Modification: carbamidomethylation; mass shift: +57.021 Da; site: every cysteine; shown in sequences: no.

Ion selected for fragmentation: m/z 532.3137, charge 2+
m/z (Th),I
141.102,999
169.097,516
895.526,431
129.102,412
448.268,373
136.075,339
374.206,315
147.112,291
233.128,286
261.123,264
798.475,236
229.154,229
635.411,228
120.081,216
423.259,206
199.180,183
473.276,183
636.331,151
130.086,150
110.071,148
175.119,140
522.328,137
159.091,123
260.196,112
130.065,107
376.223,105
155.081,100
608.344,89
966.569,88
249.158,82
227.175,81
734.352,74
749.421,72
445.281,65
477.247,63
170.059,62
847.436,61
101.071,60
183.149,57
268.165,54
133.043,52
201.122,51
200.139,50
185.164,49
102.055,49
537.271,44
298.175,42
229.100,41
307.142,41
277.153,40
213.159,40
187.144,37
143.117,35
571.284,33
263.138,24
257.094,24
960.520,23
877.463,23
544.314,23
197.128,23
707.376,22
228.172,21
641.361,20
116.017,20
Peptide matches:
  PAPYLVYLK - confident
Molecular formula: C54H82N10O12 | Theoretical neutral mass: 1062.6114 Da | Error: +1.4 ppm | Matched intensity: 69% | Bonds covered: 8 of 8 | Source protein: Probable inactive serine protease 37 (PRSS37, A4D1T9) | Protein positions: 26-34 | Organism: Homo sapiens
What each peak is: y1-H2O = 129.102, y1-NH3 = 130.086, imm. Y = 136.075, a2 = 141.102, y1 = 147.112, b2 = 169.097, int(LV-CO) = 185.164, int(LV) = 213.159, int(PY-CO) = 233.128, int(YL-CO) = 249.158, y2 = 260.196, int(PY) = 261.123, int(VY) = 263.138, int(YL) = 277.153, int(PYL) = 374.206, int(YLV) = 376.223, y3 = 423.259, y7 2+ = 448.268, int(PYLV) = 473.276, y4 = 522.328, y5 = 635.411, b6 = 641.361, int(PYLVYL) = 749.421, y6 = 798.475, y7 = 895.526, y8 = 966.569

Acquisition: Origin (species): Homo sapiens. Experimental condition: material: ejaculated spermatozoa. Tandem mass spectra were obtained by HCD.